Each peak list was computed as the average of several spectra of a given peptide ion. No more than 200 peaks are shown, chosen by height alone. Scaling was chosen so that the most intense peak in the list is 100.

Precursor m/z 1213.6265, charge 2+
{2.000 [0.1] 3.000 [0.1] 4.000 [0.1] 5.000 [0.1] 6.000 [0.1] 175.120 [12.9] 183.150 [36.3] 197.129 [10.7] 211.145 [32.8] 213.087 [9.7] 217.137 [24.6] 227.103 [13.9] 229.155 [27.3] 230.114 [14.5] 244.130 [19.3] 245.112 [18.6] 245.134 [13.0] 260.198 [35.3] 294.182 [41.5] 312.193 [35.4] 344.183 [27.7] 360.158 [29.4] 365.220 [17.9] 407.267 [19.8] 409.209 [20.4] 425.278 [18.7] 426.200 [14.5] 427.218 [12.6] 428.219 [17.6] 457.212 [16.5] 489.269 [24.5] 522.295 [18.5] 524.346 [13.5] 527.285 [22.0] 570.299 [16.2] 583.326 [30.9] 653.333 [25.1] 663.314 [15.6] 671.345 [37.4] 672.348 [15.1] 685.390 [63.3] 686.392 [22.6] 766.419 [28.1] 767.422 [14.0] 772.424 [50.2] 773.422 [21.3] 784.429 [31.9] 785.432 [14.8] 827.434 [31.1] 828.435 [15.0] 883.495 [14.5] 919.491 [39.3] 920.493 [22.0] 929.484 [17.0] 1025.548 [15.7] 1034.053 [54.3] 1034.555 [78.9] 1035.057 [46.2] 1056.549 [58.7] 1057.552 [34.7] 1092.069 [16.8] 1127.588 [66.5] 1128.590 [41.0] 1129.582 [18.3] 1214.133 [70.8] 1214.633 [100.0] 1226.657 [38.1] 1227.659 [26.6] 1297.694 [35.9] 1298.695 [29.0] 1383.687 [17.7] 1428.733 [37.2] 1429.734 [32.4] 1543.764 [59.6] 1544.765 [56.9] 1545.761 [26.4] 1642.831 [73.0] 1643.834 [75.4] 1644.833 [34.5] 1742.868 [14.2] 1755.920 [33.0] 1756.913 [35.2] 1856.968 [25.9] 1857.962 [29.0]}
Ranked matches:
  MLDPLTIVDMAVAHFSPVNDLK, 99%
PTMs: none
Molecular formula: C109H176N26O32S2
Calculated monoisotopic mass: 2425.2385 Da
Share of listed intensity explained: 76%
Source protein: Coenzyme A biosynthesis bifunctional protein CoaBC (coaBC, P0ABQ0)
Organism: Escherichia coli
Residues the ladder does not order: M1-D3, P17-V18, N19-D20, L21-K22
Fragment ions: y2 = 260.20; y4 = 489.27; y6 = 685.39; y7 = 772.42; y8 = 919.49; y9 = 1056.55; y10 = 1127.59; y11 = 1226.66; y12 = 1297.69; y13 = 1428.73; y14 = 1543.76; y15 = 1642.83; y16 = 1755.92; y17 = 1856.97; y19++ = 1034.05; b3 = 360.16; b4 = 457.21; b5 = 570.30; b6 = 671.35; b7 = 784.43; b8 = 883.50; y19-NH3++ = 1025.55; b6-H2O = 653.33; b7-H2O = 766.42; a2 = 217.14; PL-CO internal = 183.15; PV internal = 197.13; PL internal = 211.15; DP internal = 213.09; PLT-H2O internal = 294.18; PLT internal = 312.19; PLTI internal = 425.28; PVND internal = 426.20; DPLT internal = 427.22; PLTIV internal = 524.35; b6 isotope = 672.35; y6 isotope = 686.39; b7-H2O isotope = 767.42; y7 isotope = 773.42; b7 isotope = 785.43; y8 isotope = 920.49; y19++ isotope = 1034.56; y19++ 2nd isotope = 1035.06; y9 isotope = 1057.55; y10 isotope = 1128.59; y10 2nd isotope = 1129.58; y11 isotope = 1227.66; y12 isotope = 1298.70; y13 isotope = 1429.73; y14 isotope = 1544.77; y14 2nd isotope = 1545.76; y15 isotope = 1643.83; y15 2nd isotope = 1644.83; y16 isotope = 1756.91; y17 isotope = 1857.96

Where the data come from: The sample derives from Escherichia coli. Fragmentation = HCD.